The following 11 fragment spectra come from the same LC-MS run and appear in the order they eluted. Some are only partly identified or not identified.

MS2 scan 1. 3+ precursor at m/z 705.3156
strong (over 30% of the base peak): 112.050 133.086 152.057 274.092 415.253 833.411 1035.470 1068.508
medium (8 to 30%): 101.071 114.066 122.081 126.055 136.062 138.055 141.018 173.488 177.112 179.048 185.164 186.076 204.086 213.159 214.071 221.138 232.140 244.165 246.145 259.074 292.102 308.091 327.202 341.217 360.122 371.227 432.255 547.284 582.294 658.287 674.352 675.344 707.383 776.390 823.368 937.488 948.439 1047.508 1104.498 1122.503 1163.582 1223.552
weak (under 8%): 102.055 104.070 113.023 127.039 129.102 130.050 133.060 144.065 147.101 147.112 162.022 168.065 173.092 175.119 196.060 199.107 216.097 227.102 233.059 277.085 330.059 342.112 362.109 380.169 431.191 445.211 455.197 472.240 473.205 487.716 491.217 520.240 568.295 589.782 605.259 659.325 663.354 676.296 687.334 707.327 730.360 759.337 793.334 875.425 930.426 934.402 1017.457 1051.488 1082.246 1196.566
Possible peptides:
  EM(ox)TLNATNTSSDGTQDSIGR (prob. 0.99)
Bond coverage: 15 of 19
Order taken from the database: E1-M2, T3-L4, T7-N8, S17-I18
Fragment annotation: 1035.47 [y_10], 833.41 [y_8], 948.44 [y_9], 1122.50 [y_11], 547.28 [y_5], 675.34 [y_6], 360.12 [b_3-H2O], 432.26 [y_4], 232.14 [y_2], 259.07 [b_2-H2O], 101.07 [immonium Q], 658.29 [b_6-H2O], 776.39 [y_7], 1223.55 [y_12], 1104.50 [y_11-H2O], 277.09 [b_2], 676.30 [b_6], 491.22 [b_4], 1017.46 [y_10-H2O], 473.21 [b_4-H2O], 175.12 [y_1], 759.34 [b_7-H2O], 605.26 [b_5], 930.43 [y_9-H2O], 102.06 [a_1]

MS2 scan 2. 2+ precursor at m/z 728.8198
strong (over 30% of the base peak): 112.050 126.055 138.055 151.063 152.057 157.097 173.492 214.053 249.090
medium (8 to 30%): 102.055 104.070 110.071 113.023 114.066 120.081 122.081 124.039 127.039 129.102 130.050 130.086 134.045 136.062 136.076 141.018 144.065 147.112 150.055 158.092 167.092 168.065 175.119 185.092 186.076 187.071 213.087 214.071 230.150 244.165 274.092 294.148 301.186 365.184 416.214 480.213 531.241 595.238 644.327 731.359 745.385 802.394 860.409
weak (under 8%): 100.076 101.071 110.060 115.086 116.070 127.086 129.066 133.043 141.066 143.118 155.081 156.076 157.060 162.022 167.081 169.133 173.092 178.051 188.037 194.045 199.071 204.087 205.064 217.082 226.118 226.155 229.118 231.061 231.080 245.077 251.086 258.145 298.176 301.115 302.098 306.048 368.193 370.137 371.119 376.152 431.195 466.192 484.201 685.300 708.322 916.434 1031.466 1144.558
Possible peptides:
  TM(ox)LDNASIDDAM(ox)K (prob. 0.90)
Bond coverage: 7 of 12
Order taken from the database: T1-M2, L3-S7
Fragment annotation: 249.09 [b_2], 129.10 [y_1-H2O], 531.24 [y_5-CH4SO], 230.15 [y_2-CH4SO], 185.09 [b_2-CH4SO], 731.36 [y_7-CH4SO], 130.09 [y_1-NH3], 147.11 [y_1], 416.21 [y_4-CH4SO], 294.15 [y_2], 480.21 [y_4], 301.19 [y_3-CH4SO], 802.39 [y_8-CH4SO], 644.33 [y_6-CH4SO], 595.24 [y_5], 365.18 [y_3], 1031.47 [y_10-CH4SO], 298.18 [b_3-CH4SO], 916.43 [y_9-CH4SO], 231.08 [b_2-H2O], 708.32 [y_6]

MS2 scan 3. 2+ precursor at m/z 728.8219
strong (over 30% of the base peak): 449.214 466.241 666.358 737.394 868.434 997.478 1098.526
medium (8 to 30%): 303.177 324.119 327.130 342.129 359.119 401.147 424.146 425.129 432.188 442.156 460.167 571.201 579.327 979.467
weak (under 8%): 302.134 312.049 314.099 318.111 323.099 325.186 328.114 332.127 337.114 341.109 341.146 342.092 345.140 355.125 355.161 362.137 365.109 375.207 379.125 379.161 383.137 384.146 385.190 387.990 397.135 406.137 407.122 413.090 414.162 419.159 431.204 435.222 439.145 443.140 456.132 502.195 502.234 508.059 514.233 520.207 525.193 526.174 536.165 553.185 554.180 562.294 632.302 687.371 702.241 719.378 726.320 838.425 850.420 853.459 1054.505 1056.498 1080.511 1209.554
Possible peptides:
  DDQTEMASIYQR (prob. 0.99)
Bond coverage: 8 of 11
Order taken from the database: D1-Q3, Q11-R12
Fragment annotation: 868.43 [y_7], 737.39 [y_6], 666.36 [y_5], 997.48 [y_8], 1098.53 [y_9], 466.24 [y_3], 449.21 [y_3-NH3], 442.16 [b_4-H2O], 579.33 [y_4], 303.18 [y_2], 359.12 [b_3], 979.47 [y_8-H2O], 460.17 [b_4], 571.20 [b_5-H2O], 327.13 [internal DQT-H2O], 341.11 [b_3-H2O], 443.14 [b_4-NH3], 1209.55 [y_10-NH3], 342.09 [b_3-NH3], 362.14 [internal TEM], 850.42 [y_7-H2O], 1080.51 [y_9-H2O], 719.38 [y_6-H2O], 435.22 [internal ASIY], 562.29 [y_4-NH3], 702.24 [b_6-H2O], 419.16 [internal EMAS], 332.13 [internal EMA], 345.14 [internal DQT]

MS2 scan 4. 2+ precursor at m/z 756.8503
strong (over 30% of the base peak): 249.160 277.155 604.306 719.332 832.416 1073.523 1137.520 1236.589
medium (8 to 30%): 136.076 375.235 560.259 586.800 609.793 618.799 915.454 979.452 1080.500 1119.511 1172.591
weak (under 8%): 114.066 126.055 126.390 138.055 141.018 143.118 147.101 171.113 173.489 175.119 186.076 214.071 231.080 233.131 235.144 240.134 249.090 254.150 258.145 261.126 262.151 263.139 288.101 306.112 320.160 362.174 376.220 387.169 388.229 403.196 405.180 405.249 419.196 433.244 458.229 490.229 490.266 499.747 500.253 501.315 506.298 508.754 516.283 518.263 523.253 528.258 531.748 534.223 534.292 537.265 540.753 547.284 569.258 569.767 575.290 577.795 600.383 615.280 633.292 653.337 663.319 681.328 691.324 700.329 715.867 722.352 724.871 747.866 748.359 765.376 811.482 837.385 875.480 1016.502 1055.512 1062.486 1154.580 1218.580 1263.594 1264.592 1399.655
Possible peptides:
  MDNNYQM(ox)VLNVR (prob. 0.90)
Bond coverage: 6 of 11
Order taken from the database: D2-Y5, Q6-M7, N10-V11
Fragment annotation: 136.08 [immonium Y], 175.12 [y_1], 691.32 [y_11²⁺], 875.48 [y_7], 501.32 [y_4], 811.48 [y_7-CH4SO], 388.23 [y_3], 600.38 [y_5]

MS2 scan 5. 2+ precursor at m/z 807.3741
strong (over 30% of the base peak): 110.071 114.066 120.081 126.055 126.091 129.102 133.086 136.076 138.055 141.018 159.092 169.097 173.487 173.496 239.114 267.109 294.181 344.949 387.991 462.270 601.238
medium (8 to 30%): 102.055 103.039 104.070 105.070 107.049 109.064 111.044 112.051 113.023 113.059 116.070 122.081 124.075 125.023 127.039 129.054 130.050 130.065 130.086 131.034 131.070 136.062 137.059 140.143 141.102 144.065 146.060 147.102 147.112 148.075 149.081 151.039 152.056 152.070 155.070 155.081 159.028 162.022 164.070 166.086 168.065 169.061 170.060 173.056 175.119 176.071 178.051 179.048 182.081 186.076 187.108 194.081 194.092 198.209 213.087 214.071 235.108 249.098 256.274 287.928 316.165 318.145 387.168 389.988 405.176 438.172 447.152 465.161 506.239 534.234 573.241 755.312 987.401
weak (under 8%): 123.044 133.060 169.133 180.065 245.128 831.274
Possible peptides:
  HEGNYPGYSFPAFK (prob. 0.99)
Bond coverage: 7 of 13
Order taken from the database: H1-E2, G3-N4, P6-G7, Y8-F10, P11-A12
Fragment annotation: 120.08 [immonium F], 110.07 [immonium H], 136.08 [immonium Y], 462.27 [y_4], 267.11 [b_2], 294.18 [y_2], 129.10 [y_1-H2O], 601.24 [b_5], 239.11 [a_2], 147.11 [y_1], 130.09 [y_1-NH3], 573.24 [a_5], 438.17 [b_4], 987.40 [b_9-H2O], 102.06 [immonium E], 755.31 [b_7], 316.17 [internal FPA], 249.10 [b_2-H2O], 405.18 [internal PGYS], 318.15 [internal YPG]

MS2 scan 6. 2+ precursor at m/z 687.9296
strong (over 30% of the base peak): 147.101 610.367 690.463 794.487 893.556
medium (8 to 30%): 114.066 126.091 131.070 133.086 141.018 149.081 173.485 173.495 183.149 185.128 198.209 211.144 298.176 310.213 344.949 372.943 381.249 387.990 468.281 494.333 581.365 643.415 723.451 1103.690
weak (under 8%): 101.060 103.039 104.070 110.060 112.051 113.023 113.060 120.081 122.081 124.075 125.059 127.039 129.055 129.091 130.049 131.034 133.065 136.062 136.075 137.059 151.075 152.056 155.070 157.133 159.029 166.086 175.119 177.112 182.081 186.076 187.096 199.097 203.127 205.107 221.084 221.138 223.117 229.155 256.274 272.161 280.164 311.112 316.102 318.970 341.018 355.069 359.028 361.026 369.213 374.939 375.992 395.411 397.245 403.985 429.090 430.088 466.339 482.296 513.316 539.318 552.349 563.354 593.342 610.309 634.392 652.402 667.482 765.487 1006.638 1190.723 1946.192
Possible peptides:
  IASPLVALPPLQR (prob. 0.99)
Bond coverage: 9 of 12
Order taken from the database: I1-A2, P10-Q12
Fragment annotation: 610.37 [y_5], 794.49 [y_7], 893.56 [y_8], 723.45 [y_6], 1103.69 [y_10], 381.25 [internal PLVA], 494.33 [internal PLVAL], 310.21 [internal PLV], 298.18 [internal SPL], 185.13 [b_2], 581.37 [b_6], 1006.64 [y_9], 652.40 [b_7], 369.21 [b_4], 280.16 [internal SPL-H2O], 397.25 [internal SPLV], 593.34 [y_5-NH3], 552.35 [y_10²⁺], 175.12 [y_1], 482.30 [b_5], 272.16 [b_3], 563.35 [b_6-H2O], 634.39 [b_7-H2O], 513.32 [y_4], 765.49 [b_8], 1190.72 [y_11], 157.13 [a_2]

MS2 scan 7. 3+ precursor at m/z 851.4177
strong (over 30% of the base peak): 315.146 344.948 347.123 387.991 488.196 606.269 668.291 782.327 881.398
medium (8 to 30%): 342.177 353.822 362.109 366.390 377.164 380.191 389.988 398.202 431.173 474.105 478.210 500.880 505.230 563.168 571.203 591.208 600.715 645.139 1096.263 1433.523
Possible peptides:
  WQYQPQATLTLNNIVNYQDDK (prob. 0.90)
Bond coverage: 8 of 20
Order taken from the database: W1-Q2, P5-I14, D19-K21
Fragment annotation: 315.15 [b_2], 668.29 [y_5], 881.40 [y_7], 782.33 [y_6], 606.27 [b_4], 488.20 [y_4-NH3], 505.23 [y_4], 398.20 [internal PQAT], 377.16 [y_3], 478.21 [b_3], 342.18 [internal LNN]

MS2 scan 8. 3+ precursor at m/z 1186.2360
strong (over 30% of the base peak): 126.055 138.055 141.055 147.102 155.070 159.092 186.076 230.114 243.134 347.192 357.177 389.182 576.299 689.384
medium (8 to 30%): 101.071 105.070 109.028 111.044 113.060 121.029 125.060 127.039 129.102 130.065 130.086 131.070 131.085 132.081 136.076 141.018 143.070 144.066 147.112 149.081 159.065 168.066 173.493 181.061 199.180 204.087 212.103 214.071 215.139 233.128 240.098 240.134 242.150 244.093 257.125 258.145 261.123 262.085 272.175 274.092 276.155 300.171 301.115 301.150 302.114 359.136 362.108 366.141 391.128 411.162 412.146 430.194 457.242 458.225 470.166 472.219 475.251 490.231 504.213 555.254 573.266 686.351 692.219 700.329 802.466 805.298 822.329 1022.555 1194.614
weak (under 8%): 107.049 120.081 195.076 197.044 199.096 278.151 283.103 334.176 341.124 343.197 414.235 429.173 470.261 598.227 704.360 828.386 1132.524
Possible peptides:
  IENM(ox)PYQTTLQQGDWLIDSNGNGYLITQAEK (prob. 0.90)
Bond coverage: 11 of 30
Order taken from the database: I1-E2, P5-N22, G23-Y24
Fragment annotation: 159.09 [immonium W], 576.30 [y_5], 357.18 [b_3], 389.18 [internal PYQ], 347.19 [y_3], 689.38 [y_6], 243.13 [b_2], 504.21 [b_4], 472.22 [internal GDWL], 802.47 [y_7], 475.25 [y_4], 147.11 [y_1], 136.08 [immonium Y], 129.10 [y_1-H2O], 301.12 [internal QGD], 258.15 [y_2-H2O], 301.15 [internal TQA], 276.16 [y_2], 215.14 [a_2], 458.23 [y_4-NH3], 130.09 [y_1-NH3], 490.23 [internal PYQT], 1022.56 [y_9], 457.24 [y_4-H2O], 359.14 [internal NM(ox)P], 101.07 [immonium Q], 430.19 [internal IDSN], 700.33 [b_6-CH4SO], 391.13 [internal ENM(ox)], 429.17 [internal QQGD], 334.18 [internal GYL], 414.24 [internal ITQA], 704.36 [internal PYQTTL], 828.39 [b_7-CH4SO], 343.20 [internal TLQ]

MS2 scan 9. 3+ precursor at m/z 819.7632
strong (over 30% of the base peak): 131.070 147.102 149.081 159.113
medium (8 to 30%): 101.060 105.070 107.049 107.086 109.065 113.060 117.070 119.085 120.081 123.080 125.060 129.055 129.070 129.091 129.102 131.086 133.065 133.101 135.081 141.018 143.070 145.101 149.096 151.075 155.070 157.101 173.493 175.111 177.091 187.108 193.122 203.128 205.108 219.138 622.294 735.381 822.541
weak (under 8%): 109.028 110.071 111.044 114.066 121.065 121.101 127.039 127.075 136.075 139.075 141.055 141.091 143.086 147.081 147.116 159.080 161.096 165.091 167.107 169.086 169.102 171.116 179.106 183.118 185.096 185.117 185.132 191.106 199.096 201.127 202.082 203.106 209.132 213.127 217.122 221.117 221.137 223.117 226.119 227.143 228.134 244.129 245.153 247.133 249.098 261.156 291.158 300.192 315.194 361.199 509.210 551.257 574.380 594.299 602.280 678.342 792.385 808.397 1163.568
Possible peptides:
  SVLAADNHLIFIGSNINSSDKNK (prob. 0.90)
Bond coverage: 7 of 22
Order taken from the database: S1-V2, A4-H8, L9-I12, G13-I16, S18-K21, N22-K23
Fragment annotation: 159.11 [a_2], 187.11 [b_2], 129.10 [y_1-H2O], 120.08 [immonium F], 110.07 [immonium H], 792.39 [y_7], 300.19 [b_3], 261.16 [y_2], 678.34 [y_6], 244.13 [y_2-NH3], 808.40 [b_8], 1163.57 [y_11]

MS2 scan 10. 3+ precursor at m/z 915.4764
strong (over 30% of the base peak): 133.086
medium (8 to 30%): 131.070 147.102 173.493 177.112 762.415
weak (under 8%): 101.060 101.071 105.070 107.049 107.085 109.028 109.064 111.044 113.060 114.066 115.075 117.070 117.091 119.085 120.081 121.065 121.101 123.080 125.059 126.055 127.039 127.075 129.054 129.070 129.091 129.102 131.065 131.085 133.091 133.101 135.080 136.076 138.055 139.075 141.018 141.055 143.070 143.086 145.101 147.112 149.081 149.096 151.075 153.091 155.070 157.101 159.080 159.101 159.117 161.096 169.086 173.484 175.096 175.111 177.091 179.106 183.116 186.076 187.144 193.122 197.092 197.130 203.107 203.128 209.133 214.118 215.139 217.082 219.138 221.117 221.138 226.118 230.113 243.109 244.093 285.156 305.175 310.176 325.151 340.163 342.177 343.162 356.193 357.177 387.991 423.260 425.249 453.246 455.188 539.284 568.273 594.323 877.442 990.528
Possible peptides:
  VNQLDTQLTLNNADTLIDPAGNLYK (prob. 0.90)
Bond coverage: 9 of 24
Order taken from the database: V1-N2, L4-L16, P19-A20, G21-N22
Fragment annotation: 762.42 [y_7], 877.44 [y_8], 342.18 [b_3], 310.18 [y_2], 214.12 [b_2], 101.07 [immonium Q], 990.53 [y_9], 136.08 [immonium Y], 129.10 [y_1-H2O], 325.15 [b_3-NH3], 594.32 [y_5], 147.11 [y_1], 423.26 [y_3], 197.09 [b_2-NH3]

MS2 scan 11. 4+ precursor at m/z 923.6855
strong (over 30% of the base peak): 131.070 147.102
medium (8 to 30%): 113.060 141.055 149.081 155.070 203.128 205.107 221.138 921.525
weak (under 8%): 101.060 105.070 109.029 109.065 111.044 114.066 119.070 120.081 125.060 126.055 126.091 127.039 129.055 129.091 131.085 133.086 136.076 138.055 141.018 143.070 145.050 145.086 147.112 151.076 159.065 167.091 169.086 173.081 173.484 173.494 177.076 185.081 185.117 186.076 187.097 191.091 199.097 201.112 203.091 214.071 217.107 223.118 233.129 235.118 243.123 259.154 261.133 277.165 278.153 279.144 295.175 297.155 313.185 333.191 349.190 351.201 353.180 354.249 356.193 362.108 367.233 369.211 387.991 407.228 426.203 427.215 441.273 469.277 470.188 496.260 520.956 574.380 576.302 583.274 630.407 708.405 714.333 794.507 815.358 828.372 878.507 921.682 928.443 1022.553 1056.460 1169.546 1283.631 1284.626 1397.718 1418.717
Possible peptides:
  LNQLP(ox)AAGIEEM(ox)LLSTESYSGANTLNNNSMFAMK (prob. 0.45)
  LNQLPAAGIEEM(ox)LLSTESYSGANTLNNNSM(ox)FAMK (prob. 0.45)
Fragment annotation (first sequence): 356.19 [b_3], 1056.46 [y_9], 469.28 [b_4], 349.19 [y_3], 278.15 [y_2], 136.08 [immonium Y], 1169.55 [y_10], 147.11 [y_1], 828.37 [y_7], 714.33 [y_6], 496.26 [y_4], 120.08 [immonium F]

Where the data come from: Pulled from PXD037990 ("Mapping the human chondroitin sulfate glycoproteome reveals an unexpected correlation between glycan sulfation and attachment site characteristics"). Conditions of this sample: organism: Homo sapiens; material: urine; clinical group: healthy; extract: strong anion exchange enriched chondroitin sulfate glycopeptides. Peptides were generated by digestion with trypsin. Acquired on Orbitrap Fusion with HCD.